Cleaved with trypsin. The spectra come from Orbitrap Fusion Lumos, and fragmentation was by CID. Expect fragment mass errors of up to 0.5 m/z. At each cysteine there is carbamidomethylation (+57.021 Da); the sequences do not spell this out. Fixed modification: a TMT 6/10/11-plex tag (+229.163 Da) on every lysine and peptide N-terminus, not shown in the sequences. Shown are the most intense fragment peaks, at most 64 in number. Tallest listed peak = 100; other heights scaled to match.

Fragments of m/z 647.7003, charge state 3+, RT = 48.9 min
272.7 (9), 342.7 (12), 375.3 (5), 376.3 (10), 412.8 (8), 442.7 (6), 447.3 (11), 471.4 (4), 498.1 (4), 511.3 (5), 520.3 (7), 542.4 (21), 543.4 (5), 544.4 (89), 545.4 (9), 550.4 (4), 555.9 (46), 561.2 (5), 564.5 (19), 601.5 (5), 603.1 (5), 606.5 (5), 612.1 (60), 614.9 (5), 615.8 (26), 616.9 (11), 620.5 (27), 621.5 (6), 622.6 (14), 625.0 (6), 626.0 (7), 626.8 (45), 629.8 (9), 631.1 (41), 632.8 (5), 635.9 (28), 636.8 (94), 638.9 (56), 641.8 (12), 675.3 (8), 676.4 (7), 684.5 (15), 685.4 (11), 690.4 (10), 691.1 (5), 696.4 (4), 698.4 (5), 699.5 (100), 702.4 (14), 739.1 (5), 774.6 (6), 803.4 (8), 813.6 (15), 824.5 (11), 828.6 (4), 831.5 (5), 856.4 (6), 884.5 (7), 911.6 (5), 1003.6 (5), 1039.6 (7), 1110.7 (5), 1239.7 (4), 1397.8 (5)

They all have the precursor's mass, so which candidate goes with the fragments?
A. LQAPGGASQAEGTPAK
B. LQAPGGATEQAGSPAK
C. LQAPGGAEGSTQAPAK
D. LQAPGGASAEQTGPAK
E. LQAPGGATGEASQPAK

A

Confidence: confident, 99%
Labelled peaks:
272.7	y3(2+)
376.3	y1
447.3	y2
471.4	b2
511.3	b9-18(2+)
520.3	b9(2+)
542.4	b3
543.4	b3 13C
544.4	y3
545.4	y3 13C
550.4	y9-18(2+)
555.9	b10(2+)
620.5	b11(2+)
641.8	precursor-18(3+)
684.5	y5-18
690.4	b13-18(2+)
696.4	b5
699.5	b13(2+)
702.4	y5
774.6	b15-18(2+)
813.6	y6-18
824.5	b7
831.5	y6
884.5	y7-18
911.6	b8
1039.6	b9
1110.7	b10
1239.7	b11
1397.8	b13